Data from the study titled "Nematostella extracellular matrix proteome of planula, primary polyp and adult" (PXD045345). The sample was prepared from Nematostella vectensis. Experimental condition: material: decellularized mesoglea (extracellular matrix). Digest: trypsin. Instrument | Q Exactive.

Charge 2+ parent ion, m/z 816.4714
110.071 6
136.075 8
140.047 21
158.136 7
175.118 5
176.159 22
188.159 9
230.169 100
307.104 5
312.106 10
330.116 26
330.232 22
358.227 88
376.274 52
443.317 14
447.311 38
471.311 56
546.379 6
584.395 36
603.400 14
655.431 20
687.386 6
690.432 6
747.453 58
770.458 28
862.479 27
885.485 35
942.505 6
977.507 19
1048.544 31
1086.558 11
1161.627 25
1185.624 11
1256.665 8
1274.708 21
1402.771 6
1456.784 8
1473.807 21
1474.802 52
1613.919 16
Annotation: 376.27 y1 | 447.31 y2 | 546.38 y3 | 603.40 y4 | 690.43 y5 | 747.45 y6 | 862.48 y7 | 977.51 y8 | 1048.54 y9 | 1161.63 y10 | 1274.71 y11 | 358.23 b1 | 471.31 b2 | 584.40 b3 | 655.43 b4 | 770.46 b5 | 885.49 b6 | 942.51 b7 | 1086.56 b9 | 1185.62 b10 | 1256.67 b11 | 330.23 a1 | 443.32 a2 | 230.17 cleaved tag
Assignment: (tmt)-QILADDGSGVAK(tmt)
Estimated confidence: secure, 99%
Precursor mass error: -0.8 ppm
Explained intensity: 76%
Bonds covered: 11 of 11
Protein: Gelsolin-like domain-containing protein (NEMVEDRAFT_v1g113215, A7SCC4)
Residues: 384-395
Species: Nematostella vectensis
Precursor neutral mass: 1630.928 Da
Order not shown by the fragments: none